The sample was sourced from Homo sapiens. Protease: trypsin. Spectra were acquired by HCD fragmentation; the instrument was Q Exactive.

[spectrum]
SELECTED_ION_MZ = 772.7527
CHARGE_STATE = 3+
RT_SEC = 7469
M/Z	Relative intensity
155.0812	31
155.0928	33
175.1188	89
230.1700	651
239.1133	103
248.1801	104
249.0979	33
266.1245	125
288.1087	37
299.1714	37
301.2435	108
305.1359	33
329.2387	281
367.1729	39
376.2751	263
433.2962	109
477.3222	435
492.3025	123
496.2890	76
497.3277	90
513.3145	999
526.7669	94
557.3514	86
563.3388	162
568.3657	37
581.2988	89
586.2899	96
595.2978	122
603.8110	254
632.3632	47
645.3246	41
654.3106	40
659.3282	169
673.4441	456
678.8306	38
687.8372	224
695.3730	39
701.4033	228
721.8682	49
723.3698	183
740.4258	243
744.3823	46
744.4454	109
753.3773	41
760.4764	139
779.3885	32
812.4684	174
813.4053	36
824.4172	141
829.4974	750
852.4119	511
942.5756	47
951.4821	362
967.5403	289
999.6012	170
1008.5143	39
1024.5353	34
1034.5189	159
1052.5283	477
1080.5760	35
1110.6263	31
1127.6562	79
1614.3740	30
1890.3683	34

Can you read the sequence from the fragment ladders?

The precursor sits at m/z 772.7527 with charge 3+, so the neutral mass is 2315.236 Da.

The y series goes from the C-terminus, and its starting value is water plus a proton (19.018):
y1 376.2751: +357.2573 = K(+229.16)
y2 477.3222: +101.0471 = T
y4 673.4441: +196.1219 = a gap consistent with P + V
y5 760.4764: +87.0323 = S
y6 829.4974: +69.0210 = S(-18.01)
y7 942.5756: +113.0782 = L/I
y8 999.6012: +57.0256 = G
y9 1127.6562: +128.0550 = Q
Remainder from the last y ion to MH+: 1188.59 = a gap of unknown composition

Take a proton (1.007) as the start and read the b series from the N-terminus:
b1 329.2387: +328.2314 = V with the terminal +229.16
b2 492.3025: +163.0638 = Y
b3 563.3388: +71.0363 = A
b4 723.3698: +160.0310 = C(+57.02)
b5 852.4119: +129.0421 = E
b6 951.4821: +99.0702 = V
b7 1052.5283: +101.0462 = T

b 1052.5283 plus y 1127.6562 differs from the neutral mass plus two protons by 137.07 = H

Together the steps give [TMT6plex]-VYAC[Carbamidomethyl]EVTHQGLS[Dehydrated]S<196.1219>TK[TMT6plex], with each open stretch written as its mass. Each L may be isoleucine.

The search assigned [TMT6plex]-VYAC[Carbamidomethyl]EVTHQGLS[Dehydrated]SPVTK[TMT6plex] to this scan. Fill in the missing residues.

196.1219 = PV (calculated 196.121)
Total: 2315.235 Da calculated, 2315.236 Da from the precursor.

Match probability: 0.90
Peak identities: 829.4974 -> y6, 230.1700 -> cleaved tag, 852.4119 -> b5, 1052.5283 -> b7, 673.4441 -> y4, 477.3222 -> y2, 951.4821 -> b6, 329.2387 -> b1, 376.2751 -> y1, 687.8372 -> b10^2+, 723.3698 -> b4, 812.4684 -> y6-NH3, 999.6012 -> y8, 659.3282 -> b9^2+, 563.3388 -> b3, 1034.5189 -> b7-H2O, 824.4172 -> a5, 760.4764 -> y5, 266.1245 -> int. HQ, 492.3025 -> b2, 595.2978 -> b8^2+, 301.2435 -> a1, 239.1133 -> int. TH, 586.2899 -> b8-H2O^2+, 1127.6562 -> y9, 942.5756 -> y7, 744.3823 -> b11^2+, 695.3730 -> a4, 367.1729 -> int. THQ, 678.8306 -> b10-H2O^2+, 299.1714 -> int. QGL, 813.4053 -> b13-H2O^2+, 1024.5353 -> a7, 1110.6263 -> y9-NH3